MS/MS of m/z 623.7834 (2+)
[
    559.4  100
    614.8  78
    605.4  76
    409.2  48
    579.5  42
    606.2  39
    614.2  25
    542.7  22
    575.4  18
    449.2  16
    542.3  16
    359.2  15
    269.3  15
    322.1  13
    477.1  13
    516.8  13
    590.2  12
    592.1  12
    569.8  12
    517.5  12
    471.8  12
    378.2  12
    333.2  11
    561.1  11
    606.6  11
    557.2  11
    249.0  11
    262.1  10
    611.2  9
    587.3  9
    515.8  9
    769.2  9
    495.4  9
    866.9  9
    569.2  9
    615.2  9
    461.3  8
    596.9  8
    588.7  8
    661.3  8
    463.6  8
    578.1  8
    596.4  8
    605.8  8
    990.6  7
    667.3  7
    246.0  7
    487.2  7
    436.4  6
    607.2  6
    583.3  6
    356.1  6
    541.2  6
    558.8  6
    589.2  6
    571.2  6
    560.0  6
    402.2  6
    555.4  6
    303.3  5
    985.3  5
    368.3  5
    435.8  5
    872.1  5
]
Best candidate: QQAEEAEQASR
Probability correct: 99%
Competing matches: none found
Modifications: none
Theoretical neutral mass: 1245.5586 Da
Precursor mass error: -5.1 ppm
Intensity explained: 16%
Backbone bonds with an ion: 6 of 10
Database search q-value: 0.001
Protein's organism: Prymnesium parvum
Measured neutral mass: 1245.552 Da
Residues whose order the peaks leave open: A3-E5, S10-R11
Peak annotations: y2+ at 262.1, y3+ at 333.2, y4+ at 461.3, y5+ at 590.2, y6+ at 661.3, y9+ at 990.6, b9+ at 985.3, b5-NH3+ at 569.2, p-H2O++ at 614.8

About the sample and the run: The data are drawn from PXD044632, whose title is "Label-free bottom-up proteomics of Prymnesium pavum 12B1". The sample was taken from Prymnesium parvum. Conditions of this sample: strain: 12B1; material: lyophilized cell pellet; extract: tryptic peptides (urea/SDS lysate). Cleavage enzyme: trypsin. The peptide ions were fragmented by CID; the mass spectrometer was Orbitrap Fusion. MS2 resolution: low (0.5 m/z tolerance).